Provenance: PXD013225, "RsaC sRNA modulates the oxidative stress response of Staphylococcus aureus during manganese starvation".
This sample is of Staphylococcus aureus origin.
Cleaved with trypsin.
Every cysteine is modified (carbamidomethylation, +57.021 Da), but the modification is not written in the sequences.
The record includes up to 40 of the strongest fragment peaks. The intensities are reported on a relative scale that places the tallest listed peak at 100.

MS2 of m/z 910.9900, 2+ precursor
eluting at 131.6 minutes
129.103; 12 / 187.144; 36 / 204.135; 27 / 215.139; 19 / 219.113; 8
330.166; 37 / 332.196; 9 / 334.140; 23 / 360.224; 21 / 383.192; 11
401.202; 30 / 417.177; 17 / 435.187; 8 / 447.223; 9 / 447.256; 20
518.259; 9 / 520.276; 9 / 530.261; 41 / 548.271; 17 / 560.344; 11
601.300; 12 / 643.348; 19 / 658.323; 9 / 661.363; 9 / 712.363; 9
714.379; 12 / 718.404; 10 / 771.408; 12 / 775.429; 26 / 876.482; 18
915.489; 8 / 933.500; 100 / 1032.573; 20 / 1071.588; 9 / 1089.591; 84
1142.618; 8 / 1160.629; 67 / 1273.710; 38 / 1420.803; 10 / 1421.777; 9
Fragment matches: 129.103 is y1-H2O; 187.144 is a2; 204.135 is y2; 215.139 is b2; 219.113 is int(AF); 330.166 is b3; 332.196 is int(AFL); 334.140 is int(DAF); 360.224 is y4; 383.192 is b4-H2O; 401.202 is b4; 447.223 is int(IDAF); 447.256 is y5; 520.276 is a5; 530.261 is b5-H2O; 548.271 is b5; 560.344 is y6; 643.348 is b6-H2O; 661.363 is b6; 714.379 is b7-H2O; 718.404 is y8; 771.408 is b8-H2O; 775.429 is y9; 876.482 is y10; 915.489 is y11-H2O; 933.500 is y11; 1032.573 is y12; 1071.588 is y13-H2O; 1089.591 is y13; 1142.618 is y14-H2O; 1160.629 is y14; 1273.710 is y15
Putative IDs:
1. TIDAFLAGVGTGGTLSGVGK (near certain, 99%)
Modified residues: none; Elemental formula: C80H133N21O27; Calculated mass: 1819.9680 Da; Bond coverage: 15 of 19; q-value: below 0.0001; Source protein: Cysteine synthase (cysK, P63870); Organism: Staphylococcus aureus; Precursor neutral mass: 1819.965 Da; Order not fixed by the main ion series: T1-I2, G13-T14, G17-V18, G19-K20